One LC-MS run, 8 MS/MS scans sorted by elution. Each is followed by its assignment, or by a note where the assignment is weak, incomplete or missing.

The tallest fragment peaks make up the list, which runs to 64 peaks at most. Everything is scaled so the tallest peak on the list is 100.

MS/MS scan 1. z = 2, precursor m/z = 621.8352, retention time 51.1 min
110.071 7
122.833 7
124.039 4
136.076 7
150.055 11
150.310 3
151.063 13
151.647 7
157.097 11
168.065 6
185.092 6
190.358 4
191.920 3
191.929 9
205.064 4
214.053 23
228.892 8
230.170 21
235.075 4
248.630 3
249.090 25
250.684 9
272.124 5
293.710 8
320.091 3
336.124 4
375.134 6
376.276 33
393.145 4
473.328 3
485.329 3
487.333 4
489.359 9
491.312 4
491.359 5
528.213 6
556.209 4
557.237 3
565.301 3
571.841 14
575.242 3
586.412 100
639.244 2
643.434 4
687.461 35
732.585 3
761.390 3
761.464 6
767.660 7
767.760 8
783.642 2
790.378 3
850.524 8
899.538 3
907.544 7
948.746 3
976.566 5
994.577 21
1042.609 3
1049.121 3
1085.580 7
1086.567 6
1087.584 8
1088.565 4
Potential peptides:
1. TM(ox)SGYTPLK(tmt)	99%
PTMs: oxidation on M2 and a TMT 6/10/11-plex tag on K9; Monoisotopic mass: 1241.6529 Da
Peaks accounted for:
110.071 7 none
122.833 7 none
124.039 4 none
136.076 7 imm(Y)
150.055 11 none
150.310 3 none
151.063 13 none
151.647 7 none
157.097 11 none
168.065 6 none
185.092 6 b2-CH4SO
190.358 4 none
191.920 3 none
191.929 9 none
205.064 4 none
214.053 23 none
228.892 8 none
230.170 21 whole tag
235.075 4 internal M(ox)S
248.630 3 none
249.090 25 b2
250.684 9 none
272.124 5 b3-CH4SO
293.710 8 none
320.091 3 none
336.124 4 b3
375.134 6 b4-H2O
376.276 33 y1
393.145 4 b4
473.328 3 none
485.329 3 none
487.333 4 none
489.359 9 y2
491.312 4 none
491.359 5 none
528.213 6 a5
556.209 4 b5
557.237 3 none
565.301 3 none
571.841 14 none
575.242 3 none
586.412 100 y3
639.244 2 b6-H2O
643.434 4 none
687.461 35 y4
732.585 3 none
761.390 3 none
761.464 6 none
767.660 7 none
767.760 8 none
783.642 2 none
790.378 3 none
850.524 8 y5
899.538 3 none
907.544 7 y6
948.746 3 none
976.566 5 y7-H2O
994.577 21 y7
1042.609 3 none
1049.121 3 none
1085.580 7 none
1086.567 6 none
1087.584 8 none
1088.565 4 none

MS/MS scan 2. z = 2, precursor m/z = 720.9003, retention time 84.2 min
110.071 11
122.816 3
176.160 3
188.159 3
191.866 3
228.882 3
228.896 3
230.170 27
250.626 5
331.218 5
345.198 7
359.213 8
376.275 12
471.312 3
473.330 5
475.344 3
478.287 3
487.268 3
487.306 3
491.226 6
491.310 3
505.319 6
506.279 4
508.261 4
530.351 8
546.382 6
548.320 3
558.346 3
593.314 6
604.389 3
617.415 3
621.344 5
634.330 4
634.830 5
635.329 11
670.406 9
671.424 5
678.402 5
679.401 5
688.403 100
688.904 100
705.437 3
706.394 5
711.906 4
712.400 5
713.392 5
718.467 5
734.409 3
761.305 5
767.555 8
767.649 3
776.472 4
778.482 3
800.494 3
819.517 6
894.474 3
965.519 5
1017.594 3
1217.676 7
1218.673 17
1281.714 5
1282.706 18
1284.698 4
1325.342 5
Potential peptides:
1. (tmt)-EFSIGM(ox)GPK(tmt) as its M+1 isotope	85%
PTMs: a TMT 6/10/11-plex tag on the N-terminus, oxidation on M6 and a TMT 6/10/11-plex tag on K9; Monoisotopic mass: 1438.7896 Da
Peaks accounted for:
110.071 11 none
122.816 3 none
176.160 3 none
188.159 3 none
191.866 3 none
228.882 3 none
228.896 3 none
230.170 27 whole tag
250.626 5 none
331.218 5 a1
345.198 7 none
359.213 8 b1
376.275 12 y1
471.312 3 none
473.330 5 y2
475.344 3 none
478.287 3 a2
487.268 3 none
487.306 3 none
491.226 6 none
491.310 3 none
505.319 6 none
506.279 4 b2
508.261 4 none
530.351 8 y3
546.382 6 none
548.320 3 none
558.346 3 none
593.314 6 b3
604.389 3 none
617.415 3 none
621.344 5 none
634.330 4 none
634.830 5 none
635.329 11 none
670.406 9 y5-CH4SO
671.424 5 none
678.402 5 a4
679.401 5 a4 isotope
688.403 100 parent-CH4SO++
688.904 100 parent-CH4SO++ isotope
705.437 3 none
706.394 5 b4
711.906 4 none
712.400 5 none
713.392 5 none
718.467 5 none
734.409 3 y5
761.305 5 none
767.555 8 none
767.649 3 none
776.472 4 none
778.482 3 none
800.494 3 none
819.517 6 none
894.474 3 none
965.519 5 none
1017.594 3 y8-CH4SO
1217.676 7 none
1218.673 17 none
1281.714 5 none
1282.706 18 none
1284.698 4 none
1325.342 5 none

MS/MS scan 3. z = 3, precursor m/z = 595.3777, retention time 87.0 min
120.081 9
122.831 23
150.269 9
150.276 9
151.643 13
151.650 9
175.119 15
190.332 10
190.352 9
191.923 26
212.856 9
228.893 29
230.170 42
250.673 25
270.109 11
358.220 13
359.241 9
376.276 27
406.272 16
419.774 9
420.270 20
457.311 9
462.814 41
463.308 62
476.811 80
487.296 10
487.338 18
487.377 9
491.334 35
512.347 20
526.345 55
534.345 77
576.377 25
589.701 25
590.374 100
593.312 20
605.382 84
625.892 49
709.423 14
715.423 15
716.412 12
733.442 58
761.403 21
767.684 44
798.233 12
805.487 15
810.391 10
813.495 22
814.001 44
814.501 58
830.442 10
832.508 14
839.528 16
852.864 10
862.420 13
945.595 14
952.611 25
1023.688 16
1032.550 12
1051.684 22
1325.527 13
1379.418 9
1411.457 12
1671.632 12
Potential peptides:
1. (tmt)-ARPATLLVQAASK(tmt)	99%
PTMs: a TMT 6/10/11-plex tag on the N-terminus and a TMT 6/10/11-plex tag on K13; Monoisotopic mass: 1783.1085 Da
Peaks accounted for:
120.081 9 none
122.831 23 none
150.269 9 none
150.276 9 none
151.643 13 none
151.650 9 none
175.119 15 none
190.332 10 none
190.352 9 none
191.923 26 none
212.856 9 none
228.893 29 none
230.170 42 whole tag
250.673 25 none
270.109 11 none
358.220 13 y5-H2O++
359.241 9 none
376.276 27 y1
406.272 16 none
419.774 9 none
420.270 20 b6++
457.311 9 b2
462.814 41 none
463.308 62 y2
476.811 80 b7++
487.296 10 none
487.338 18 none
487.377 9 none
491.334 35 none
512.347 20 none
526.345 55 b8++
534.345 77 y3
576.377 25 none
589.701 25 parent-NH3+++
590.374 100 b9++
593.312 20 none
605.382 84 y4
625.892 49 b10++
709.423 14 b5-NH3
715.423 15 y5-H2O
716.412 12 y5-NH3
733.442 58 y5
761.403 21 none
767.684 44 none
798.233 12 none
805.487 15 none
810.391 10 none
813.495 22 none
814.001 44 none
814.501 58 y6-H2O
830.442 10 none
832.508 14 y6
839.528 16 b6
852.864 10 none
862.420 13 none
945.595 14 y7
952.611 25 b7
1023.688 16 a8
1032.550 12 none
1051.684 22 b8
1325.527 13 none
1379.418 9 none
1411.457 12 none
1671.632 12 none

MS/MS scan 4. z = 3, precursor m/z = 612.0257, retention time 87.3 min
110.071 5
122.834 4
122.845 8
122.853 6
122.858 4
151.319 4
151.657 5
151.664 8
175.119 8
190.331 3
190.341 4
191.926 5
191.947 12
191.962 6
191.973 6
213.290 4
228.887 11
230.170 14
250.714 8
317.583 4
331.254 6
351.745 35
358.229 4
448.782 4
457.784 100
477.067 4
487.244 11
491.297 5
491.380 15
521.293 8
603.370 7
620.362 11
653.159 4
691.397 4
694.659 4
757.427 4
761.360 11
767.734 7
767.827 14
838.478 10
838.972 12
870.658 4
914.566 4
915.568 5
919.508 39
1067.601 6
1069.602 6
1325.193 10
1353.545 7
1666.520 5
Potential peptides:
1. (tmt)-GAYVALDPDAVK(tmt)R as its M+1 isotope	98%
PTMs: a TMT 6/10/11-plex tag on the N-terminus and a TMT 6/10/11-plex tag on K12; Monoisotopic mass: 1832.0562 Da
Peaks accounted for:
110.071 5 none
122.834 4 none
122.845 8 none
122.853 6 none
122.858 4 none
151.319 4 none
151.657 5 none
151.664 8 none
175.119 8 y1
190.331 3 none
190.341 4 none
191.926 5 none
191.947 12 none
191.962 6 none
191.973 6 none
213.290 4 none
228.887 11 none
230.170 14 whole tag
250.714 8 none
317.583 4 none
331.254 6 none
351.745 35 y4++
358.229 4 b2
448.782 4 y6-H2O++
457.784 100 y6++
477.067 4 none
487.244 11 none
491.297 5 none
491.380 15 none
521.293 8 b3
603.370 7 none
620.362 11 b4
653.159 4 none
691.397 4 b5
694.659 4 none
757.427 4 none
761.360 11 none
767.734 7 none
767.827 14 none
838.478 10 none
838.972 12 none
870.658 4 none
914.566 4 y6
915.568 5 y6 isotope
919.508 39 b7
1067.601 6 none
1069.602 6 none
1325.193 10 none
1353.545 7 none
1666.520 5 none

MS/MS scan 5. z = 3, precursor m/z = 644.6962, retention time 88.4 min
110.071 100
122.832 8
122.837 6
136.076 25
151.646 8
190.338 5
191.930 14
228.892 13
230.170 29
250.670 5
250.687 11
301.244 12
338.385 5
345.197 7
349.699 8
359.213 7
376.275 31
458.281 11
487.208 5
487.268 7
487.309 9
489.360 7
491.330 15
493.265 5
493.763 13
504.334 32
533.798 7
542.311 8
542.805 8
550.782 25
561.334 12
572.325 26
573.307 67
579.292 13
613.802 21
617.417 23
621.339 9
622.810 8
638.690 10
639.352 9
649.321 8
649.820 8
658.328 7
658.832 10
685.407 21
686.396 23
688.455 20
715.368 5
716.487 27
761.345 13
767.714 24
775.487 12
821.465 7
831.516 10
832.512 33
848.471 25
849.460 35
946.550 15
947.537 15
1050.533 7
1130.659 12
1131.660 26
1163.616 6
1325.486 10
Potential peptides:
1. (tmt)-IN(deam)DIYHNGSALQK(tmt)	85%
2. (tmt)-INDIYHN(deam)GSALQK(tmt)	10%
Same sequence; the site is what is uncertain.
PTMs: a TMT 6/10/11-plex tag on the N-terminus, deamidation on N2 and a TMT 6/10/11-plex tag on K13; Monoisotopic mass: 1931.0518 Da
Peaks accounted for (top candidate):
110.071 100 imm(H)
122.832 8 none
122.837 6 none
136.076 25 imm(Y)
151.646 8 none
190.338 5 none
191.930 14 none
228.892 13 none
230.170 29 whole tag
250.670 5 none
250.687 11 none
301.244 12 none
338.385 5 none
345.197 7 none
349.699 8 none
359.213 7 none
376.275 31 y1
458.281 11 b2
487.208 5 none
487.268 7 none
487.309 9 y2-NH3
489.360 7 none
491.330 15 none
493.265 5 none
493.763 13 b6++
504.334 32 y2
533.798 7 y8-NH3++
542.311 8 y8++
542.805 8 none
550.782 25 b7++
561.334 12 none
572.325 26 none
573.307 67 b3
579.292 13 b8++
613.802 21 b9-H2O++
617.417 23 y3
621.339 9 none
622.810 8 b9++
638.690 10 parent-H2O+++
639.352 9 none
649.321 8 b10-H2O++
649.820 8 b10-NH3++
658.328 7 b10++
658.832 10 b10++ isotope
685.407 21 none
686.396 23 b4
688.455 20 y4
715.368 5 none
716.487 27 none
761.345 13 none
767.714 24 none
775.487 12 y5
821.465 7 a5
831.516 10 none
832.512 33 y6
848.471 25 none
849.460 35 b5
946.550 15 y7
947.537 15 none
1050.533 7 none
1130.659 12 none
1131.660 26 none
1163.616 6 none
1325.486 10 none

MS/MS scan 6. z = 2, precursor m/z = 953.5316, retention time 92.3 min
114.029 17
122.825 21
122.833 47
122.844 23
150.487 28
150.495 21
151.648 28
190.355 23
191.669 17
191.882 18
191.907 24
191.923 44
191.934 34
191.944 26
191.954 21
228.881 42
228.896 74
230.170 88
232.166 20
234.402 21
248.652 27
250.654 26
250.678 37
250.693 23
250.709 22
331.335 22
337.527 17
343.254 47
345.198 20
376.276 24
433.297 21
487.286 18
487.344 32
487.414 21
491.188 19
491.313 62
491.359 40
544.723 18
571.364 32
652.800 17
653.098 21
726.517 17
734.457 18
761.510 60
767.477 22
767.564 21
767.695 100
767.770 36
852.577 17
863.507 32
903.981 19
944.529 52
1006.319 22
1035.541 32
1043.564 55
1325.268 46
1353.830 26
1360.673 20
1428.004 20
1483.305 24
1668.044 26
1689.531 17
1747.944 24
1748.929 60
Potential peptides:
1. (tmt)-LVQ(deam)GSGVGDESTIGK(tmt)	95%
PTMs: a TMT 6/10/11-plex tag on the N-terminus, deamidation on Q3 and a TMT 6/10/11-plex tag on K15; Monoisotopic mass: 1905.0461 Da
Peaks accounted for:
114.029 17 none
122.825 21 none
122.833 47 none
122.844 23 none
150.487 28 none
150.495 21 none
151.648 28 none
190.355 23 none
191.669 17 none
191.882 18 none
191.907 24 none
191.923 44 none
191.934 34 none
191.944 26 none
191.954 21 none
228.881 42 none
228.896 74 none
230.170 88 whole tag
232.166 20 none
234.402 21 none
248.652 27 none
250.654 26 none
250.678 37 none
250.693 23 none
250.709 22 none
331.335 22 none
337.527 17 none
343.254 47 b1
345.198 20 none
376.276 24 y1
433.297 21 y2
487.286 18 none
487.344 32 none
487.414 21 none
491.188 19 none
491.313 62 none
491.359 40 none
544.723 18 none
571.364 32 b3
652.800 17 none
653.098 21 none
726.517 17 none
734.457 18 y5
761.510 60 none
767.477 22 none
767.564 21 none
767.695 100 none
767.770 36 none
852.577 17 none
863.507 32 y6
903.981 19 none
944.529 52 parent-H2O++
1006.319 22 none
1035.541 32 y8
1043.564 55 b9
1325.268 46 none
1353.830 26 none
1360.673 20 b12
1428.004 20 none
1483.305 24 none
1668.044 26 none
1689.531 17 none
1747.944 24 none
1748.929 60 none

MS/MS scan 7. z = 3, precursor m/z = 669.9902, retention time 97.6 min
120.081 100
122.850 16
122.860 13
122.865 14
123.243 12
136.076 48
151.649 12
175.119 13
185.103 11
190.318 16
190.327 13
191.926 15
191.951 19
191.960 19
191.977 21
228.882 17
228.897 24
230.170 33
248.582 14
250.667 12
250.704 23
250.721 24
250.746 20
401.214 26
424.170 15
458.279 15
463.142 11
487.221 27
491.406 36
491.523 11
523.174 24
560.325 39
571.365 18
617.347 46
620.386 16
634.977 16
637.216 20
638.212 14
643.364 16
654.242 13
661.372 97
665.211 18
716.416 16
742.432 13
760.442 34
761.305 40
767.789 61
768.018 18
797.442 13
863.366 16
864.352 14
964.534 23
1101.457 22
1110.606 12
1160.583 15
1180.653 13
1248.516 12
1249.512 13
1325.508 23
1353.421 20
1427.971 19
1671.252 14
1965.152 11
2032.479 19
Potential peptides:
1. (tmt)-TTGATVFGYQVNDPER with an aluminium ion in place of three protons (+23.958 Da) (unlocalised)	90%
Peaks accounted for:
120.081 100 imm(F)
122.850 16 none
122.860 13 none
122.865 14 none
123.243 12 none
136.076 48 imm(Y)
151.649 12 none
175.119 13 y1
185.103 11 none
190.318 16 none
190.327 13 none
191.926 15 none
191.951 19 none
191.960 19 none
191.977 21 none
228.882 17 none
228.897 24 none
230.170 33 whole tag
248.582 14 none
250.667 12 none
250.704 23 none
250.721 24 none
250.746 20 none
401.214 26 y3
424.170 15 none
458.279 15 none
463.142 11 none
487.221 27 none
491.406 36 none
491.523 11 none
523.174 24 y4-NH3
560.325 39 b4
571.365 18 none
617.347 46 none
620.386 16 none
634.977 16 none
637.216 20 y5-NH3
638.212 14 none
643.364 16 b5-H2O
654.242 13 y5
661.372 97 b5
665.211 18 none
716.416 16 none
742.432 13 b6-H2O
760.442 34 b6
761.305 40 none
767.789 61 none
768.018 18 none
797.442 13 none
863.366 16 y7-H2O
864.352 14 y7-NH3
964.534 23 b8
1101.457 22 y9
1110.606 12 none
1160.583 15 none
1180.653 13 none
1248.516 12 y10
1249.512 13 y10 isotope
1325.508 23 none
1353.421 20 none
1427.971 19 none
1671.252 14 none
1965.152 11 none
2032.479 19 none

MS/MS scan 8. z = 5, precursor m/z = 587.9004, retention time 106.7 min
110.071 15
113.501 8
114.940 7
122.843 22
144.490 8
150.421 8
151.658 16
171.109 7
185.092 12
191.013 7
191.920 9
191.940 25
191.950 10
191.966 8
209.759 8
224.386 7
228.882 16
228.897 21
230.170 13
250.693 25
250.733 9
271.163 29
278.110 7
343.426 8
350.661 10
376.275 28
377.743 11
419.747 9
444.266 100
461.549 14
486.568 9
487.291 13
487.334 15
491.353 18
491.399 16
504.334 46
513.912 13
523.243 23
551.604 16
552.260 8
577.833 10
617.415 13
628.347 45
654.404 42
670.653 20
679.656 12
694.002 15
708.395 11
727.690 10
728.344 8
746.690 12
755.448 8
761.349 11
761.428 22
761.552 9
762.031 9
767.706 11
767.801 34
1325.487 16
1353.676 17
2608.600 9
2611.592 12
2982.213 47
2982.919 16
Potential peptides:
1. (tmt)-DVPITTAGGTSDGQIGTDLDHIQK(tmt) with a calcium ion in place of two protons (+37.947 Da); the site is not settled	40%
Peaks accounted for:
110.071 15 imm(H)
113.501 8 none
114.940 7 none
122.843 22 none
144.490 8 none
150.421 8 none
151.658 16 none
171.109 7 none
185.092 12 none
191.013 7 none
191.920 9 none
191.940 25 none
191.950 10 none
191.966 8 none
209.759 8 none
224.386 7 none
228.882 16 none
228.897 21 none
230.170 13 whole tag
250.693 25 none
250.733 9 none
271.163 29 none
278.110 7 none
343.426 8 none
350.661 10 none
376.275 28 y1
377.743 11 y4++
419.747 9 none
444.266 100 b2
461.549 14 none
486.568 9 none
487.291 13 none
487.334 15 none
491.353 18 none
491.399 16 none
504.334 46 y2
513.912 13 none
523.243 23 none
551.604 16 none
552.260 8 none
577.833 10 none
617.415 13 y3
628.347 45 y9++
654.404 42 b4
670.653 20 none
679.656 12 none
694.002 15 y18+++
708.395 11 none
727.690 10 y19+++
728.344 8 none
746.690 12 none
755.448 8 b5
761.349 11 none
761.428 22 none
761.552 9 none
762.031 9 none
767.706 11 none
767.801 34 none
1325.487 16 none
1353.676 17 none
2608.600 9 none
2611.592 12 none
2982.213 47 none
2982.919 16 none

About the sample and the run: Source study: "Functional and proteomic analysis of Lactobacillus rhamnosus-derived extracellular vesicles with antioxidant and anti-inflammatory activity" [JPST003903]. The sample material stems from Lacticaseibacillus rhamnosus. The study compares the proteomes of naturally secreted extracellular vesicles (EVs) and artificially generated cell-derived vesicles (CDVs) from a water kefir isolate of Lactobacillus rhamnosus. The vesicle types were also compared in antioxidant and anti-inflammatory cell assays. Six samples were TMT 6-plex labelled and pooled into one LC-MS/MS run. Proteins were subjected to digestion with trypsin. Tandem mass spectra were obtained by HCD.